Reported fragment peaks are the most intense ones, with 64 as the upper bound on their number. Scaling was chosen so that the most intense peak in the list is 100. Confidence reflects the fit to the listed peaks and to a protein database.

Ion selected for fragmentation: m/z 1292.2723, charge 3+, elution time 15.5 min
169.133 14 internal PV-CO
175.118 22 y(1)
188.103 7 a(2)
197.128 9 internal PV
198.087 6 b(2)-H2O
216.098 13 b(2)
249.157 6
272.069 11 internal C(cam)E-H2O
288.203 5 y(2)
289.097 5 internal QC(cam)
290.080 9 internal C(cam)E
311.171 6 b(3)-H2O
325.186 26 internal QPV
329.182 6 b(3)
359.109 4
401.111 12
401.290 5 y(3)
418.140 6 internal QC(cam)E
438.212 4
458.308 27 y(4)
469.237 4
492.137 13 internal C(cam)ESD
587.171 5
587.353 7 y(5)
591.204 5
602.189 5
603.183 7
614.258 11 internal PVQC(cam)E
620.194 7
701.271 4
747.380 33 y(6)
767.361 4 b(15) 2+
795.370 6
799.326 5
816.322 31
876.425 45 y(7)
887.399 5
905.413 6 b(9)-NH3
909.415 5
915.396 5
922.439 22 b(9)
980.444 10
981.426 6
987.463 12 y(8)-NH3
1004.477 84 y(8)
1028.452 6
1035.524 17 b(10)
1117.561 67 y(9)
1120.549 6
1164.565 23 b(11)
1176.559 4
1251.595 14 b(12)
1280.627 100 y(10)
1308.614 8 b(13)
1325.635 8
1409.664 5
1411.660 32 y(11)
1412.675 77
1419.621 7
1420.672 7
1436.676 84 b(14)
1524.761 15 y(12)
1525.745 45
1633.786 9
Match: NTLQADAAHLESGQPVQC(cam)ESDVIMYIQEC(cam)EGLIR, 99%
PTMs: carbamidomethylation on C18 and carbamidomethylation on C29 | Chemical formula: C162H260N46O58S3 | Calculated mass: 3873.7972 Da | Matched intensity: 71% | Bond coverage: 21 of 33 | Observed mass: 3873.795 Da

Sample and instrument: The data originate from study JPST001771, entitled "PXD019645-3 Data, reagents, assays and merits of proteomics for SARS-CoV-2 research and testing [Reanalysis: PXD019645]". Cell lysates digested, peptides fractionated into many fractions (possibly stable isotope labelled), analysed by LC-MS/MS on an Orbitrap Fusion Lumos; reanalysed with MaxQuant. Conditions of this sample: material: cells. Digestion: trypsin. Instrument for these spectra: Orbitrap Fusion Lumos.